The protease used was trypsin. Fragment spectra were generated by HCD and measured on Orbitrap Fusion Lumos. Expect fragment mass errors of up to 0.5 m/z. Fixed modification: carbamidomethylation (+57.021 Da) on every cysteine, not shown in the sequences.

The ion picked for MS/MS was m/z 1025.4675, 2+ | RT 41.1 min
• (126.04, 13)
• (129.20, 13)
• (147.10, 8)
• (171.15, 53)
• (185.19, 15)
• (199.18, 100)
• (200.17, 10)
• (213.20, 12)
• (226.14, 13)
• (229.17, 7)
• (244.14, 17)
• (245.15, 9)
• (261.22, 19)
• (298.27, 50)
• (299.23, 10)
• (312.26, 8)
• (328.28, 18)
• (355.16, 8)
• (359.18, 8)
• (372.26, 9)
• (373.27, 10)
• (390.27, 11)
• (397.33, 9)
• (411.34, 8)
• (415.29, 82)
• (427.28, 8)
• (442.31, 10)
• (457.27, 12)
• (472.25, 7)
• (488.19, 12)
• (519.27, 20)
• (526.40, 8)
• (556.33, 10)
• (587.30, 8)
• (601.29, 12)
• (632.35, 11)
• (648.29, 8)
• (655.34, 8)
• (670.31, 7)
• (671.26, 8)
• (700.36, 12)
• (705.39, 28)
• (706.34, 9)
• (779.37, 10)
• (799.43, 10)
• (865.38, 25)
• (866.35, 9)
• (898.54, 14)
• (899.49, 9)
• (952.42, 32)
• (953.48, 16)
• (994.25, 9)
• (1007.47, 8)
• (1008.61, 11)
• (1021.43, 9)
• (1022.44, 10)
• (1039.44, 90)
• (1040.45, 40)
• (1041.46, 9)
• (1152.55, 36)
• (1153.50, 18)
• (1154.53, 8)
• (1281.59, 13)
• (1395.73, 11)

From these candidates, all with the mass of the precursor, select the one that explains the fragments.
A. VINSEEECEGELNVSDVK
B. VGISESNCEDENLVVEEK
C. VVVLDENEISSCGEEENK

Choose C, VVVLDENEISSCGEEENK. In terms of matched b and y ions, the counts are 2 for A, 1 for B and 18 for C.

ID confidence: 0.99
Labelled peaks: 199.18 b2, 1039.44 y9, 171.15 a2, 298.27 b3, 1040.45 y9 isotope, 1152.55 y10, 952.42 y8, 705.39 y6, 865.38 y7, 519.27 y4, 261.22 y2, 1153.50 y10 isotope, 244.14 y2-NH3, 953.48 y8 isotope, 898.54 b8, 1281.59 y11, 129.20 y1-H2O, 390.27 y3, 1395.73 y12, 373.27 y3-NH3, 1022.44 y9-NH3, 706.34 y6 isotope, 1021.43 y9-H2O, 372.26 y3-H2O, 866.35 y7 isotope, 899.49 b8 isotope, 411.34 b4, 147.10 y1, 648.29 y5, 655.34 b6, 526.40 b5